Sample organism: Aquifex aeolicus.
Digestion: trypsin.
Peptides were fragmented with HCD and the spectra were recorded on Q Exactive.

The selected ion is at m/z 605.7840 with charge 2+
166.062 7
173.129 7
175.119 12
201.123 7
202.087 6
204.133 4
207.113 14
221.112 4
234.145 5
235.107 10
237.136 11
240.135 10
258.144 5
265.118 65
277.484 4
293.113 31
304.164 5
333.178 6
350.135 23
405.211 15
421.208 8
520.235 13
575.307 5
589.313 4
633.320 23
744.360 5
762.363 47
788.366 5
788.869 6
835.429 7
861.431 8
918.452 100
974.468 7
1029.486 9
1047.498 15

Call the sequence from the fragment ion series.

Precursor (2+) at m/z 605.7840: neutral mass 1209.553 Da.

Starting from water plus a proton (19.018), the y series reads from the C-terminus:
y1 175.119: +156.101 = R
y2 304.164: +129.045 = E
y3 405.211: +101.047 = T
y4 520.235: +115.024 = D
y5 633.320: +113.085 = L/I
y6 762.363: +129.043 = E
y7 861.431: +99.068 = V
y8 918.452: +57.021 = G
y9 1047.498: +129.046 = E
From the end of the y ladder to the whole peptide (MH+): 163.06 = Y

In the b series, reading runs from the N-terminus and begins at a proton (1.007):
b2 293.113: +292.106 = a gap consistent with E + Y
b3 350.135: +57.022 = G

The matching sequence is YEGVELDTER, which has a calculated mass of 1209.551 Da. The mass differences alone cannot distinguish L from I.

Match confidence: confident, 99%
Assignments: y(1) 175.119, y(2) 304.164, y(3) 405.211, y(4) 520.235, y(5) 633.320, y(6) 762.363, y(7) 861.431, y(8) 918.452, y(9) 1047.498, b(2) 293.113, b(3) 350.135, y(9)-H2O 1029.486, a(2) 265.118